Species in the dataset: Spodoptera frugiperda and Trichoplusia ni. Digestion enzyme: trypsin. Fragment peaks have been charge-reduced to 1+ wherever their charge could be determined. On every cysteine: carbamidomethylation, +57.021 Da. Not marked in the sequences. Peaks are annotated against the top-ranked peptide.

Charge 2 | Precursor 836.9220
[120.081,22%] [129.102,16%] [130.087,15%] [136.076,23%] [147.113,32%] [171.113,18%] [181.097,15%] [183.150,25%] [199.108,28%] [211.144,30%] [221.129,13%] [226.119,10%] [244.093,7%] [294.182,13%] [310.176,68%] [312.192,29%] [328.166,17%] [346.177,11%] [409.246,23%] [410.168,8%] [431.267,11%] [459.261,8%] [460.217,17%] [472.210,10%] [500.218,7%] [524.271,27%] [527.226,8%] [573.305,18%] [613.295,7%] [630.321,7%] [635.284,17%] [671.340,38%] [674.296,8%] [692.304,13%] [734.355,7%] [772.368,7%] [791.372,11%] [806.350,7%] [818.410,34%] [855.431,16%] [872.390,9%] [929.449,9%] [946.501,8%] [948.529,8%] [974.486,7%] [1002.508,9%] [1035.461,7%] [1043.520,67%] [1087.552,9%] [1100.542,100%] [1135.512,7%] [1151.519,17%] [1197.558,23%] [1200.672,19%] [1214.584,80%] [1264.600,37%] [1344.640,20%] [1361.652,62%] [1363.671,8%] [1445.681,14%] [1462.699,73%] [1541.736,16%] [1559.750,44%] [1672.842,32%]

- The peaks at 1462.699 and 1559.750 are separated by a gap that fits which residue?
  Observed 97.051, residue mass 97.053, matched to proline (P).

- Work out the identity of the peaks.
  147.113 → y1
310.176 → y2
409.246 → y3
524.271 → y4
671.340 → y5
818.410 → y6
1043.520 → y8
1100.542 → y9
1214.584 → y10
1361.652 → y11
1462.699 → y12
1559.750 → y13
211.144 → b2
312.192 → b3
459.261 → b4
573.305 → b5
630.321 → b6
855.431 → b8
1002.508 → b9
1264.600 → b11
1363.671 → b12
129.102 → y1-H2O
130.087 → y1-NH3
929.449 → y7-NH3
1197.558 → y10-NH3
1445.681 → y12-NH3
1541.736 → y13-H2O
294.182 → b3-H2O
613.295 → b6-NH3
183.150 → a2
431.267 → a4
1672.842 → precursor
171.113 → internal-PT-CO
181.097 → internal-PT-H2O
199.108 → internal-PT
226.119 → internal-PQ
328.166 → internal-PTF-H2O
346.177 → internal-PTF
410.168 → internal-FFD
460.217 → internal-PTFN
635.284 → internal-PQFFD
734.355 → internal-PQFFDV
120.081 → Imm-F
136.076 → Imm-Y

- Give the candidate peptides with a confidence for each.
  LPTFNGPQFFDVYK
Confidence: secure

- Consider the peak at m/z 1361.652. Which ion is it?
  The ion y11 gives the peak at m/z 1361.652; it corresponds to the last 11 residues (FNGPQFFDVYK), charge 1+.